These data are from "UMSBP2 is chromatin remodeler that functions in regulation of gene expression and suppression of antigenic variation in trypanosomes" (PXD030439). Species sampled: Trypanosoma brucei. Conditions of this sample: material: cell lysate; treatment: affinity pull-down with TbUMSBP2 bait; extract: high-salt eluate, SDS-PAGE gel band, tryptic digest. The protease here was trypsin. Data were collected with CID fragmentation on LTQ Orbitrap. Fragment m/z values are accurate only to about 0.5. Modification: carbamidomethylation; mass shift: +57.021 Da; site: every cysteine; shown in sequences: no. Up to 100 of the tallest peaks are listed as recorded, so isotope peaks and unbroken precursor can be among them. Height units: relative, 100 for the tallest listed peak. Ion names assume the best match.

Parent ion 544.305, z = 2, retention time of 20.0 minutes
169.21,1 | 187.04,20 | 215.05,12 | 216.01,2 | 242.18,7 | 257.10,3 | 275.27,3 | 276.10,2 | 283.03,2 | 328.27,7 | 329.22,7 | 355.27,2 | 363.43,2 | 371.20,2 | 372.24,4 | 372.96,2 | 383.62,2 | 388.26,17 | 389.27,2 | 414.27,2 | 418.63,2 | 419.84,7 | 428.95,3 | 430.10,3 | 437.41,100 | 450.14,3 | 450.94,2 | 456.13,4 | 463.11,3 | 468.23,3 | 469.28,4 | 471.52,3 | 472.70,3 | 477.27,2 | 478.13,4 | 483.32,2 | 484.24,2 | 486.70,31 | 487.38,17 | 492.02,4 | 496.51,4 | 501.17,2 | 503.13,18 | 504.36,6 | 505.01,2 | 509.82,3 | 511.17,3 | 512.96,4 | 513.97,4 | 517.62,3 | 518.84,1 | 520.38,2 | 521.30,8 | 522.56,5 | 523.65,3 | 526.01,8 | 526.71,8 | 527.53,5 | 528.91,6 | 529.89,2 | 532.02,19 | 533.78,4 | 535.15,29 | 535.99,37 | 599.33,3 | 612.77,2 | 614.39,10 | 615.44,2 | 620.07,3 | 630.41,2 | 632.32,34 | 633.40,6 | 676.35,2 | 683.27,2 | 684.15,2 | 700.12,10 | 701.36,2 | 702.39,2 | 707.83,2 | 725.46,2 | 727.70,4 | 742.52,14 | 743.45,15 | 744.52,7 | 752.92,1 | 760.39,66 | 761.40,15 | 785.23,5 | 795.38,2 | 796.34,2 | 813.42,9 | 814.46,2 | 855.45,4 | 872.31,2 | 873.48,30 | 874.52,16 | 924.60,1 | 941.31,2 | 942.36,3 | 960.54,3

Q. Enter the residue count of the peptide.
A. Residue count: 9.

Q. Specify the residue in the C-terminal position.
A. Lysine [K].

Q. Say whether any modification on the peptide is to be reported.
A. No, there is none to report.

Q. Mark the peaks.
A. {"187.04": "a(2)", "215.05": "b(2)", "275.27": "y(2)", "328.27": "b(3)", "388.26": "y(3)", "389.27": "y(3) M+1", "437.41": "y(7)++", "456.13": "b(4)", "486.70": "y(8)++", "535.15": "precursor-H2O++", "614.39": "y(5)-H2O", "615.44": "y(5)-H2O M+1", "632.32": "y(5)", "633.40": "y(5) M+1", "683.27": "b(6)-NH3", "743.45": "y(6)-NH3", "744.52": "y(6)-NH3 M+1", "760.39": "y(6)", "761.40": "y(6) M+1", "796.34": "b(7)-NH3", "813.42": "b(7)", "814.46": "b(7) M+1", "855.45": "y(7)-H2O", "873.48": "y(7)", "874.52": "y(7) M+1"}

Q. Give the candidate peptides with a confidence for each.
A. DVIQEDIKK
Reliability: almost certain, 99%

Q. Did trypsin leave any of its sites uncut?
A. 1 missed: after K8.